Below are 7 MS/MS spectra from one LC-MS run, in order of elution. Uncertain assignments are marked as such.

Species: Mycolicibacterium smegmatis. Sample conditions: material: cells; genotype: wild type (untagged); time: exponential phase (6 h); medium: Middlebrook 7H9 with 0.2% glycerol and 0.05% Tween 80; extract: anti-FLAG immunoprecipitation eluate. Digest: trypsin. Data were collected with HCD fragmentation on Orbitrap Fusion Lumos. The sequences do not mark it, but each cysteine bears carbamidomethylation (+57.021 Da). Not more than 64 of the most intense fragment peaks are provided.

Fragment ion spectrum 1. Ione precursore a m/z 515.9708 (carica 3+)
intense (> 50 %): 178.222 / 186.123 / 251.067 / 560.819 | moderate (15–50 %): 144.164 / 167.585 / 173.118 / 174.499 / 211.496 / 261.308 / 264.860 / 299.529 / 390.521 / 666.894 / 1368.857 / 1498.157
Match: none found

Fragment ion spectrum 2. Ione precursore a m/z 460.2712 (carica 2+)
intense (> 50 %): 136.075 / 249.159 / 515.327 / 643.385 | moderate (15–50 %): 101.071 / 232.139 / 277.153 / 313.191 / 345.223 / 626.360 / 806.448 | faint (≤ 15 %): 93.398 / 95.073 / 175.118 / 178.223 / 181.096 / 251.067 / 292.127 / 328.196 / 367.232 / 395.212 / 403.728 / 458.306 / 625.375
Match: no reliable match

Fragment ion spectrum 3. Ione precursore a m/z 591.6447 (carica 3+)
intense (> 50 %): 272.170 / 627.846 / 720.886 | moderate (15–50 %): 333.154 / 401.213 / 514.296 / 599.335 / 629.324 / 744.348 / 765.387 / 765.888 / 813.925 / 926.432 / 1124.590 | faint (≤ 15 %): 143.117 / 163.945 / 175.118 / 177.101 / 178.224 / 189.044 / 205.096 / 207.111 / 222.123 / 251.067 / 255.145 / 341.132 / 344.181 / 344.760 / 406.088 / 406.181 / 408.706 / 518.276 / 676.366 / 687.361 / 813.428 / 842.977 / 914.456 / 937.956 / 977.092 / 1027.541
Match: FGQWGPTGSVGRSPLAR - high, 90%
Backbone bonds with an ion: 6 of 16; Taxon: Mycolicibacterium smegmatis
Assigned peaks:
175.118 → y1
177.101 → a2
205.096 → b2
333.154 → b3
599.335 → y12 2+
627.846 → y13 2+
720.886 → y14 2+
813.428 → y16 2+
813.925 → y16 2+ iso1

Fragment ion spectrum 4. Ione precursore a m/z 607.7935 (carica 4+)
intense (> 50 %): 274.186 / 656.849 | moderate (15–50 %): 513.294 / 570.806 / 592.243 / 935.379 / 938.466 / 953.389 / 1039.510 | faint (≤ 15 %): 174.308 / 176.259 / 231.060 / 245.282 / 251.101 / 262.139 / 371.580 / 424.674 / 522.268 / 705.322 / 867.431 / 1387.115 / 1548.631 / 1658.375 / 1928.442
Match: ESQHQLDDYTADAARLGAPDVR - low, 60%; another sequence or form - low, 40%
Assigned peaks:
231.060 → internal-DD
274.186 → y2
513.294 → y10 2+
570.806 → y11 2+
592.243 → b5-H2O
656.849 → y13 2+
705.322 → b6-H2O
935.379 → b8-H2O
953.389 → b8

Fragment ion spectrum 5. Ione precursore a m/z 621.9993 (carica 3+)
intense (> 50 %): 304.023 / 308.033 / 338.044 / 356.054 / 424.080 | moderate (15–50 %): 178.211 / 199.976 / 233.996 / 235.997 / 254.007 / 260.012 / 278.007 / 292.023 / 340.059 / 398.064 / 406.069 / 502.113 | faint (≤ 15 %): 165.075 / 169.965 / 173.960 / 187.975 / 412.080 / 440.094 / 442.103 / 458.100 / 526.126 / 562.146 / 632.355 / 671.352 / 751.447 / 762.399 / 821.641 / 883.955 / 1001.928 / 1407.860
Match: unknown

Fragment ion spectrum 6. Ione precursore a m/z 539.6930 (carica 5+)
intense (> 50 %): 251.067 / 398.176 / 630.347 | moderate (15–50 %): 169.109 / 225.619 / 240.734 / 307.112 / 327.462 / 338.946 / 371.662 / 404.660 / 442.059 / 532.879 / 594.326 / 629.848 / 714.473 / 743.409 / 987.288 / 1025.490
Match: LGGSSSHQSALLANLATSLFEHGRIK - low, 60%; another sequence or form - low, 40%
Assigned peaks:
594.326 → y10 2+
629.848 → y11 2+
630.347 → y11 2+ iso1
743.409 → y13 2+
1025.490 → b11

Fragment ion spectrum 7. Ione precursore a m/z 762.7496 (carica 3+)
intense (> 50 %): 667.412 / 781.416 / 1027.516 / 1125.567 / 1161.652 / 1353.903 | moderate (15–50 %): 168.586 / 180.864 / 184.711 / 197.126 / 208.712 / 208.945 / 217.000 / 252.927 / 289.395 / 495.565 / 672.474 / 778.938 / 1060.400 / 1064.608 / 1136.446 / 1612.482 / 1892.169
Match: EAEEPTKQLVPLAVSAFLTSR - low, 60%; another sequence or form - low, 40%
Assigned peaks:
667.412 → internal-PTKQLV
781.416 → y7
1064.608 → y10
1125.567 → b10
1161.652 → y11